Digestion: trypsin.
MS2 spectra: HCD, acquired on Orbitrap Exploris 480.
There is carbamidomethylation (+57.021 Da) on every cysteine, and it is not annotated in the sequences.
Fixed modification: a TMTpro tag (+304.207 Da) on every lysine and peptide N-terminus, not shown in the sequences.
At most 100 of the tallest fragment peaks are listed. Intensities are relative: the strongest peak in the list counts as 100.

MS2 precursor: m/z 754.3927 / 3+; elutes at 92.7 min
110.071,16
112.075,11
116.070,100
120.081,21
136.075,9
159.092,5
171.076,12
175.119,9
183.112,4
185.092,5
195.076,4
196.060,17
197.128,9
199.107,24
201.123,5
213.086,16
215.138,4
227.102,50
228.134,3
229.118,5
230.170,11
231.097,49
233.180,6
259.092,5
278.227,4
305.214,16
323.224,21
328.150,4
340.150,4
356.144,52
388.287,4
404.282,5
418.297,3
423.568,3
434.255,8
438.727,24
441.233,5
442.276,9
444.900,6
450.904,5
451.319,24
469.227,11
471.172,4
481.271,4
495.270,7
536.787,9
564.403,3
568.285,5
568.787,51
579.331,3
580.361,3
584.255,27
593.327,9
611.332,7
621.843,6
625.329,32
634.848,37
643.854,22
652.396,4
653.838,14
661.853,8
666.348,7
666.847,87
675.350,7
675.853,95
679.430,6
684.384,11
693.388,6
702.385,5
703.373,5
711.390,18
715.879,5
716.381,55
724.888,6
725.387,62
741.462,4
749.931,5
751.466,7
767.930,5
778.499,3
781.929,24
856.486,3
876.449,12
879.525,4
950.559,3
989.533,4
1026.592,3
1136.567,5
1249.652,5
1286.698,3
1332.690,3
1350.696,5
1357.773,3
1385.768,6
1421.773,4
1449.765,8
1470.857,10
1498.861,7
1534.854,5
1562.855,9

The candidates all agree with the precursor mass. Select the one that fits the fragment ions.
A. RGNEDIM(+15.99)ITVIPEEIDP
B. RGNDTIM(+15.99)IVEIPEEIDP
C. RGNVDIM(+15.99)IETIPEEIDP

Answer: A, RGNEDIM(+15.99)ITVIPEEIDP. Count of matched b and y ions: 16 for A, 8 for B and 6 for C.

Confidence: near certain, 99%
Fragment assignments: 116.070: y1, 183.112: internal-TV-18, 197.128: internal-IT-18, 199.107: internal-PE-28, 201.123: internal-TV, 213.086: y2-18, 215.138: internal-IT, 227.102: internal-PE, 229.118: internal-DI, 231.097: y2, 259.092: internal-EE, 305.214: whole tag, 356.144: internal-PEE, 438.727: b5^2+, 469.227: internal-IPEE, 495.270: b6^2+, 568.787: b7^2+, 584.255: y5-18, 625.329: b8^2+, 666.847: b9-18^2+, 675.853: b9^2+, 716.381: b10-18^2+, 725.387: b10^2+, 781.929: b11^2+, 876.449: b5, 989.533: b6, 1136.567: b7, 1249.652: b8, 1286.698: b9-64, 1332.690: b9-18, 1350.696: b9, 1385.768: b10-64, 1421.773: a10, 1449.765: b10, 1498.861: b11-64, 1534.854: a11, 1562.855: b11